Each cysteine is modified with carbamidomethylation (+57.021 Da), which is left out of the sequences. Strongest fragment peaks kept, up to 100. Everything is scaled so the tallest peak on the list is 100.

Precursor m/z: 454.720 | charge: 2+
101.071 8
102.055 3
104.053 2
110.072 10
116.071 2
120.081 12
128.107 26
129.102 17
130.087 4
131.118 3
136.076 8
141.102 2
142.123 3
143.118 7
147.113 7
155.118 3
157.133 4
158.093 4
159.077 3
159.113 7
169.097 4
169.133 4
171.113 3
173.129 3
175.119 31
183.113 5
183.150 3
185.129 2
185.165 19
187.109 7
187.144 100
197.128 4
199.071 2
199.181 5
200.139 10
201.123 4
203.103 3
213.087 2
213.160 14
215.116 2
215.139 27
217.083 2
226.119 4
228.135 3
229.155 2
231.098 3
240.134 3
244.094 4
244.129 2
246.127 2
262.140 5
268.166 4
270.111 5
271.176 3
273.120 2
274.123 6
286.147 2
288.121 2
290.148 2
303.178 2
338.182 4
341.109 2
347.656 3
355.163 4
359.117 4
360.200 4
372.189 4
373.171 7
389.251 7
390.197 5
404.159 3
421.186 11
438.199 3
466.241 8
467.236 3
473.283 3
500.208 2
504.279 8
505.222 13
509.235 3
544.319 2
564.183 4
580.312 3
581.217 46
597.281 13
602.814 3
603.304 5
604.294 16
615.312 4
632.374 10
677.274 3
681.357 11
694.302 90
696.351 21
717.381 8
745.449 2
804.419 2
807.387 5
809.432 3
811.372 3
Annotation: {"175.12": "y1", "290.15": "y2", "421.19": "y3", "581.22": "y4", "694.30": "y5", "347.66": "y5++", "807.39": "y6", "215.14": "b2", "158.09": "y1-NH3", "273.12": "y2-NH3", "404.16": "y3-NH3", "677.27": "y5-NH3", "197.13": "b2-H2O", "187.14": "a2", "246.13": "int. LC-CO", "274.12": "int. LC", "104.05": "imm M"}
Peptide candidates:
1. TLLCMDR (prob. 99%)
Calculated mass: 907.4256 Da | Cleavages seen: 6 of 6 | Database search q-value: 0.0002 | Protein's organism: Vibrio cholerae | Observed mass: 907.425 Da | Residues the ladder does not order: none
Probably mixed in: VLVMYAGR (2+, m/z 454.75): b2 213.16, y3 303.18, y4 466.24, y5 597.28, y6 696.35, y7 809.43

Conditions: Biological source: Vibrio cholerae O1 biovar El Tor str. N16961. Experimental condition: strain: N16961; material: membrane fraction; fraction: gel band 10. The peptides come from proteins digested with trypsin. The instrument in this experiment was Orbitrap Fusion Lumos.